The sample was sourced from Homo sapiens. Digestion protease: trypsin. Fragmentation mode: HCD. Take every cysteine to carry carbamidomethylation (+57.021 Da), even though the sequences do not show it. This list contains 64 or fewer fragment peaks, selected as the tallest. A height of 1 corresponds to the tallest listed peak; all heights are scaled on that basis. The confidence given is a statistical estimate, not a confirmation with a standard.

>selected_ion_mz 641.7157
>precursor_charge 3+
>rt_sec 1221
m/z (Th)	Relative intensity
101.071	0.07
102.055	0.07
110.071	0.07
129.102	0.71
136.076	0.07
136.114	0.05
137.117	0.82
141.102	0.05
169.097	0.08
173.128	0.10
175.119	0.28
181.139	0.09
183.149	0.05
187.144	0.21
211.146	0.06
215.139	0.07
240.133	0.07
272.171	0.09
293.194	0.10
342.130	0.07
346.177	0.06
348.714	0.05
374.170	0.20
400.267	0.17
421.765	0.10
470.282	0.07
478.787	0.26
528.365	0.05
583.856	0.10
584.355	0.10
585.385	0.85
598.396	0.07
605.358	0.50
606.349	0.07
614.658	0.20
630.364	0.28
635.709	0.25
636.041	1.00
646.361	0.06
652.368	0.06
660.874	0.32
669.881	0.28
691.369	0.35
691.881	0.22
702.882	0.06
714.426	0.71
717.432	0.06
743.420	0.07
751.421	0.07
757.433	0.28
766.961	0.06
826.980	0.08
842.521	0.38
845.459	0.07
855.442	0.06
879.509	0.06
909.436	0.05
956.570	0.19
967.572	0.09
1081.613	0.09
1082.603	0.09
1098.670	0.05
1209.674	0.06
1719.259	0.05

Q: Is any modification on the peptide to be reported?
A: Yes. Modification(s): cyclisation to pyroglutamate on the N-terminus.

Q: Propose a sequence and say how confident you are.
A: [-17.0265]-QYVVRKPLNKEGKKPR [0.99]

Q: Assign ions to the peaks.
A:
- y1 +R, 175.119
- y2 +P, 272.171
- y3 +K, 400.267
- y4 +K, 528.365
- y5 +G, 585.385
- y5 2+, 293.194
- y6 +E, 714.426
- y7 +K, 842.521
- y7 2+, 421.765
- y8 +N, 956.570
- y8 2+, 478.787
- y10 2+ +PL, 583.856
- b3 +[-17.0265]-QYV, 374.170
- b6 +VRK, 757.433
- b8 +PL, 967.572
- b9 +N, 1081.613
- b10 2+ +K, 605.358
- b11 2+ +E, 669.881
- y6-H2O 2+, 348.714
- y12-NH3 2+, 717.432
- b11-H2O 2+, 660.874
- a3, 346.177
- prec-H2O 3+, 635.709
- prec-NH3 3+, 636.041
- int. PL-CO, 183.149
- int. PL, 211.146
- Q immonium, 101.071
- E immonium, 102.055
- Y immonium, 136.076
- y10 2+ M+1, 584.355

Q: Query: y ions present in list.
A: y1, y2, y3, y4, y5, y6, y7, y8 and y10.

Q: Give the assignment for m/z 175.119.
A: The annotation at m/z 175.119 is y1, which stands for the last residue (R), charge 1+.

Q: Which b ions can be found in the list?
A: b3, b6, b8, b9, b10 and b11.

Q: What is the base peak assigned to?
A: The annotation at m/z 636.041 is prec-NH3 3+, which stands for the whole peptide after loss of ammonia.